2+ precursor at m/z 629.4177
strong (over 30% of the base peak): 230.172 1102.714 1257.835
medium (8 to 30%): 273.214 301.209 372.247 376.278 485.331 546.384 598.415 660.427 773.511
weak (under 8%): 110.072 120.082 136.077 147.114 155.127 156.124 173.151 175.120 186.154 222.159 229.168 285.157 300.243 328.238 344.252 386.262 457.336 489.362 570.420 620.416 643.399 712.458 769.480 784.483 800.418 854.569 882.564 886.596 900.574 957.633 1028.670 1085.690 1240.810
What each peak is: [(376.28, "y1+"), (489.36, "y2+"), (546.38, "y3+"), (660.43, "y4+"), (773.51, "y5+"), (886.60, "y6+"), (957.63, "y7+"), (301.21, "b1+"), (372.25, "b2+"), (485.33, "b3+"), (598.42, "b4+"), (712.46, "b5+"), (769.48, "b6+"), (882.56, "b7+"), (643.40, "y4-NH3+"), (273.21, "a1+"), (344.25, "a2+"), (457.34, "a3+"), (570.42, "a4+"), (854.57, "a7+"), (620.42, "p-H2O++"), (1257.84, "p+"), (285.16, "internal-ING"), (230.17, "whole tag")]
Assignment: (+229.16)-AAIINGLK(+229.16), 0.50; else (+229.16)-AALLNGLK(+229.16), 0.50
These differ only by I and L, which have the same mass.
Precursor neutral mass: 1256.821 Da

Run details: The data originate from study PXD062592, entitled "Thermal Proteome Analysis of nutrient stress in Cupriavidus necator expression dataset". The sample was sourced from Cupriavidus necator H16. The study examines how Cupriavidus necator H16 responds to nitrogen limitation, which induces PHA bioplastic production. Cells were grown 48 h in minimal gluconate medium with full or limited ammonium. They were compared by expression proteomics and by TMT-labelled thermal proteome profiling of intact cells across a heat gradient. Experimental condition: strain: H16; material: cells. Digested with trypsin. These spectra were measured on Q Exactive. Multiply charged fragments may be listed at their singly charged m/z, since the data were charge-deconvoluted.